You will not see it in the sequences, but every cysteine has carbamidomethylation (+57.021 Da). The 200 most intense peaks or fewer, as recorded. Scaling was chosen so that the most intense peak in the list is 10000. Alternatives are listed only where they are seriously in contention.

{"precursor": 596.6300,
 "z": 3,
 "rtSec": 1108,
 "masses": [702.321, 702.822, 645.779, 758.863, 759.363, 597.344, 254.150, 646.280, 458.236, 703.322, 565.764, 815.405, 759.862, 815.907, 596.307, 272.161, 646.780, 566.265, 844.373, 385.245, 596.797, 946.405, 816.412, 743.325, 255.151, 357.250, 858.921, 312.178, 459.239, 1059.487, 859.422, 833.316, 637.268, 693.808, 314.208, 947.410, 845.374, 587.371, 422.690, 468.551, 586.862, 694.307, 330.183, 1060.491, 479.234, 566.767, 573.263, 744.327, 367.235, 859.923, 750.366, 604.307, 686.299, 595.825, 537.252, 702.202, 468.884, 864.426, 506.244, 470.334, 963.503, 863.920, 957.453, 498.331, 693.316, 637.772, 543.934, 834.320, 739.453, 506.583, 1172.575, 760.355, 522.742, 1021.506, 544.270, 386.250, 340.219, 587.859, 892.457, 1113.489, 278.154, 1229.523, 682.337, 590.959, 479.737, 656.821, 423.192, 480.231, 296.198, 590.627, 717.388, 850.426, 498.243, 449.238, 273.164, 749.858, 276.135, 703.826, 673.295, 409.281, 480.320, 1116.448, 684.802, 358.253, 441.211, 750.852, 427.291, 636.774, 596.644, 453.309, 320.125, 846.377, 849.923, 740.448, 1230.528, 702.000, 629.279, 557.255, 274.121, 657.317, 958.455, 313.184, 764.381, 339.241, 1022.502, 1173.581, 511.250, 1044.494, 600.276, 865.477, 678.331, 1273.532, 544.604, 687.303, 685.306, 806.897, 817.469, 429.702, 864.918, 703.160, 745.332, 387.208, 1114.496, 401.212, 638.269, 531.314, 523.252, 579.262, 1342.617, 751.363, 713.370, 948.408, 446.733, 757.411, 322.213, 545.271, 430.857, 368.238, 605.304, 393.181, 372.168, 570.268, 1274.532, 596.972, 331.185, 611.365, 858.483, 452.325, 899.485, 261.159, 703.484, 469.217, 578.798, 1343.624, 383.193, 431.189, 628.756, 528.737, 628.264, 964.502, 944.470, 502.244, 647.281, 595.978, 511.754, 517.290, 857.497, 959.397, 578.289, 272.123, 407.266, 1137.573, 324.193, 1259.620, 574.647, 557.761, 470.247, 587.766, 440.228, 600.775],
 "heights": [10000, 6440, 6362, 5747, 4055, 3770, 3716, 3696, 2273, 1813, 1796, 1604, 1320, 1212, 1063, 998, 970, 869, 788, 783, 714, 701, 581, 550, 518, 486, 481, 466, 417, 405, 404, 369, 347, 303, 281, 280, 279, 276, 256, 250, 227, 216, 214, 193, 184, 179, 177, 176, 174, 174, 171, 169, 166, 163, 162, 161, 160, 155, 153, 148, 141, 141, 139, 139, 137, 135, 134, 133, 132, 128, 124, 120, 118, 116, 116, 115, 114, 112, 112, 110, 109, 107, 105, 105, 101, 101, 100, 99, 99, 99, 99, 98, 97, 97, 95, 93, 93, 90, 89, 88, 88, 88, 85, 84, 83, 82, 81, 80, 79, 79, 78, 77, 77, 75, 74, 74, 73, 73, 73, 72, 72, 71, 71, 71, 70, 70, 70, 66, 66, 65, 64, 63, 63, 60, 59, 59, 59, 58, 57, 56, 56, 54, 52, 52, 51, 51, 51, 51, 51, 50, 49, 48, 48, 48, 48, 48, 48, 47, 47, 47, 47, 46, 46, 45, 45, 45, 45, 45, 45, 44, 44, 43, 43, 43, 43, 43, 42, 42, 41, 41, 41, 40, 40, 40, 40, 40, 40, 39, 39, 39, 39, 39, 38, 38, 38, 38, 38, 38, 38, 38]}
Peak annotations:
y12++ 702.321
y12++ M+1 702.822
y11++ 645.779
y13++ 758.863
y13++ M+1 759.363
b3-H2O 254.150
y11++ M+1 646.280
y4 458.236
y12++ M+2 703.322
y10++ 565.764
y14++ 815.405
y13++ M+2 759.862
y14++ M+1 815.907
b3 272.161
y11++ M+2 646.780
y10++ M+1 566.265
b4 385.245
y14++ M+2 816.412
b3-H2O M+1 255.151
a4 357.250
y15++ 858.921
y4 M+1 459.239
y15++ M+1 859.422
y11-NH3++ 637.268
y12-NH3++ 693.808
internal SLL 314.208
y12-NH3++ M+1 694.307
y10++ M+2 566.767
y5 573.263
b4-H2O 367.235
y15++ M+2 859.923
y9++ 537.252
y13+++ 506.244
a5 470.334
b5 498.331
y12-H2O++ 693.316
y11-NH3++ M+1 637.772
y13+++ M+1 506.583
b4 M+1 386.250
y10-NH3 1113.489
prec-H2O+++ M+1 590.959
b12-H2O++ 656.821
y8++ 480.231
internal SLL-H2O 296.198
prec-H2O+++ 590.627
y15-H2O++ M+1 850.426
b3 M+1 273.164
y13-H2O++ 749.858
y12++ M+3 703.826
b5-H2O 480.320
a4 M+1 358.253
y4-NH3 441.211
internal SLLL 427.291
y11-H2O++ 636.774
y15-H2O++ 849.923
y10-NH3++ 557.255
internal LC 274.121
b12-H2O++ M+1 657.317
y11-NH3 1273.532
y14-NH3++ 806.897
internal LLC 387.208
y10-NH3 M+1 1114.496
y3 401.212
y11-NH3++ M+2 638.269
b4-H2O M+1 368.238
y11-NH3 M+1 1274.532
y9-NH3++ 528.737
y11++ M+3 647.281
y10-NH3++ M+1 557.761
y4-H2O 440.228
Plausible peptides:
* ASLLLCGNTREDGPER: 99%
PTMs: only the fixed ones; Monoisotopic mass: 1786.8632 Da; Matched intensity: 76%; Bond coverage: 11 of 15; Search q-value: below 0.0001; Protein: Uncharacterized protein (MXAN_6198, Q1CZ44); Residues: 421-436; Taxon: Myxococcus xanthus
Further peaks fit a co-eluting peptide: FSITGGMADHR (2+), giving y2 312.178, b4 449.238, y4 498.243, y5 629.279, y7 743.325, y8 844.373, y9 957.453, y10 1044.494

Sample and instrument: Origin (species): Myxococcus xanthus DK 1622. The sample: strain: DK1622 background; material: cells. Proteins were digested with trypsin. Which instrument and fragmentation? Orbitrap Exploris 480 and HCD.